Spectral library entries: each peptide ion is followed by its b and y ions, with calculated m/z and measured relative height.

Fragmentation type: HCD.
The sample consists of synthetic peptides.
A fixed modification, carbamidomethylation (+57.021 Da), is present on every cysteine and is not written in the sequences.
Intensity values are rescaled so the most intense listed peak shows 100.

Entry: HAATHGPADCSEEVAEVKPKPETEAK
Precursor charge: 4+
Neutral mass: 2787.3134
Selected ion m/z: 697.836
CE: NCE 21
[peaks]
147.113|13[y1]  209.103|25[b2]  218.150|57[y2]
259.627|9[b5^2]  288.138|14[b6^2]  372.183|23[b8^2]
429.696|56[b9^2]  450.245|9[y8^2]  509.712|23[b10^2]
518.247|50[b5]  563.827|33[y10^2]  575.268|15[b6]
617.749|12[b12^2]  672.321|12[b7]  682.270|28[b13^2]
705.669|11[b20^3]  706.340|11[y19^3]  713.401|18[y13^2]
731.804|26[b14^2]  738.691|26[y20^3]  757.698|86[y21^3]
767.323|20[b15^2]  781.034|14[b22^3]  831.844|61[b16^2]
857.731|100[b24^3]  858.385|57[b9]  860.746|41[y24^3]
881.378|40[b17^2]  885.960|25[y16^2]  899.483|47[y8]
965.975|27[y17^2]  1023.488|19[y18^2]

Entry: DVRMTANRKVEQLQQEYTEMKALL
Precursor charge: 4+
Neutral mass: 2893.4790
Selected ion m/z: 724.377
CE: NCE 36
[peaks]
132.102|53[y1]  215.103|6[b2]  245.186|24[y2]
316.223|2[y3]  337.668|2[b6^2]  371.204|8[b3]
403.228|4[y7^2]  434.231|4[b11^3]  444.318|29[y4]
472.740|18[b8^2]  476.917|8[b12^3]  502.244|3[b4]
514.612|18[b13^3]  536.788|11[b9^2]  557.298|42[b14^3]
575.359|30[y5]  586.322|13[b10^2]  599.984|25[b15^3]
603.292|7[b5]  613.310|4[y10^2]  642.999|21[b16^3]
650.843|49[b11^2]  697.353|11[b17^3]  704.401|21[y6]
714.872|85[b12^2]  771.414|81[b13^2]  805.449|31[y7]
835.444|100[b14^2]  884.107|10[b22^3]  899.473|28[b15^2]
963.994|46[b16^2]  968.512|16[y8]  1045.526|5[b17^2]
1097.555|7[y9]  1160.571|8[b19^2]  1225.613|4[y10]
1226.091|6[b20^2]

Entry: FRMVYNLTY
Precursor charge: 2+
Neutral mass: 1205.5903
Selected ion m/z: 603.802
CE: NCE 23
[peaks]
182.081|44[y1]  283.129|67[y2]  304.177|2[b2]
396.213|3[y3]  406.200|10[b6^2]  435.217|1[b3]
462.742|29[b7^2]  510.256|2[y4]  513.266|61[b8^2]
534.286|11[b4]  673.319|3[y5]  697.349|11[b5]
811.392|38[b6]  924.476|100[b7]  1025.524|50[b8]

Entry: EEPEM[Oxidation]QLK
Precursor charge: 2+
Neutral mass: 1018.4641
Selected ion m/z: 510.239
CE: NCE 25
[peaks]
147.113|3[y1]  259.092|9[b2]  260.197|1[y2]
381.197|100[y6^2]  388.255|2[y3]  445.718|1[y7^2]
535.291|3[y4]  664.333|2[y5]  761.386|29[y6]
873.366|1[b7]  890.429|1[y7]

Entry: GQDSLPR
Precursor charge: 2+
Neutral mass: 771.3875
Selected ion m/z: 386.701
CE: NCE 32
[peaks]
175.119|30[y1]  186.087|26[b2]  272.172|60[y2]
301.114|2[b3]  385.256|11[y3]  472.288|69[y4]
587.315|100[y5]

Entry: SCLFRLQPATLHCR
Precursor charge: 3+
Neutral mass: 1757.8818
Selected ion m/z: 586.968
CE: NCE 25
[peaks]
175.119|5[y1]  236.608|5[y3^2]  248.070|40[b2]
293.150|5[y4^2]  332.665|3[b5^2]  335.150|6[y2]
343.674|6[y5^2]  361.154|8[b3]  389.207|2[b6^2]
427.719|50[y7^2]  453.237|33[b7^2]  472.209|22[y3]
501.763|11[b8^2]  508.222|1[b4]  537.282|11[b9^2]
585.293|16[y4]  587.805|7[b10^2]  626.341|8[y10^2]
664.324|7[b5]  686.340|40[y5]  699.875|52[y11^2]
712.877|2[b12^2]  756.417|100[y12^2]  757.377|4[y6]
777.408|12[b6]  836.432|6[y13^2]  854.430|61[y7]
905.466|40[b7]  982.489|1[y8]  1073.556|5[b9]
1095.573|1[y9]  1174.604|2[b10]  1287.688|2[b11]

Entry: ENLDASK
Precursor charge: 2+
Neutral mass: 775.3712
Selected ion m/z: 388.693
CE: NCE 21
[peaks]
147.113|25[y1]  234.145|43[y2]  244.093|8[b2]
267.150|9[y5^2]  305.182|71[y3]  324.172|5[y6^2]
420.209|100[y4]  533.293|51[y5]  647.336|10[y6]